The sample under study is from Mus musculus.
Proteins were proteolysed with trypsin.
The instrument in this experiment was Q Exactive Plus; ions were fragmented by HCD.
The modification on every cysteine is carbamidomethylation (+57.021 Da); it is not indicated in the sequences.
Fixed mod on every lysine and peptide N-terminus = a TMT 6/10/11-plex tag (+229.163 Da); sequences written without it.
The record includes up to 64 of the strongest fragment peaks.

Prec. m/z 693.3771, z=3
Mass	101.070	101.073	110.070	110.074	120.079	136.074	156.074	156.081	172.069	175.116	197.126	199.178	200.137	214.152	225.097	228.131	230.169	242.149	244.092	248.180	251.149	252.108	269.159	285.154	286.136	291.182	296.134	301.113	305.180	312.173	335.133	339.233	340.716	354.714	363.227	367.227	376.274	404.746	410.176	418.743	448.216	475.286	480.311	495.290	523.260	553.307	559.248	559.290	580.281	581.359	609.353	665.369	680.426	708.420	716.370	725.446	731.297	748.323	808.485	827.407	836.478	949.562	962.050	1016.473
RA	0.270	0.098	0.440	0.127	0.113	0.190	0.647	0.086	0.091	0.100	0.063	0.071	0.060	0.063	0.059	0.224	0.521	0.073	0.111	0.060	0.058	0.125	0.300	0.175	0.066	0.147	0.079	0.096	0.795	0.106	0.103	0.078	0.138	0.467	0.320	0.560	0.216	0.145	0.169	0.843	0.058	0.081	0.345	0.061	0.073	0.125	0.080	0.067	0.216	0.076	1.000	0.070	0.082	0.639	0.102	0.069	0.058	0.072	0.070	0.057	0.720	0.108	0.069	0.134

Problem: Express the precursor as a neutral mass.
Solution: In daltons, 2077.109, from (m/z − 1.00728) × 3.

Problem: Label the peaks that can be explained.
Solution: 156.074 -> y1 +H, 269.159 -> y2 +L, 553.307 -> y5 +GNI, 716.370 -> y6 +Y, 1016.473 -> y9 +GDQ, 367.227 -> b1 +H, 480.311 -> b2 +I, 609.353 -> b3 +E, 305.180 -> b3++, 708.420 -> b4 +V, 354.714 -> b4++, 836.478 -> b5 +Q, 418.743 -> b5++, 949.562 -> b6 +I, 475.286 -> b6++, 251.149 -> y2-H2O, 827.407 -> y7-NH3, 339.233 -> a1, 581.359 -> a3, 680.426 -> a4, 808.485 -> a5, 172.069 -> int. GN, 200.137 -> int. VQ-CO, 214.152 -> int. QI-CO, 228.131 -> int. VQ, 242.149 -> int. QI, 244.092 -> int. DQ, 285.154 -> int. GNI, 286.136 -> int. LGD, 301.113 -> int. GDQ, 335.133 -> int. YGN, 448.216 -> int. YGNI, 101.070 -> immonium Q, 110.070 -> immonium H, 136.074 -> immonium Y, 230.169 -> intact tag

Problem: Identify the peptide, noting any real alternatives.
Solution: HIEVQILGDQYGNILH (0.99)

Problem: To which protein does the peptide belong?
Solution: Pyruvate carboxylase, mitochondrial (Pc, Q05920), residues 244 to 259; it is shared, with other genes numbering 1.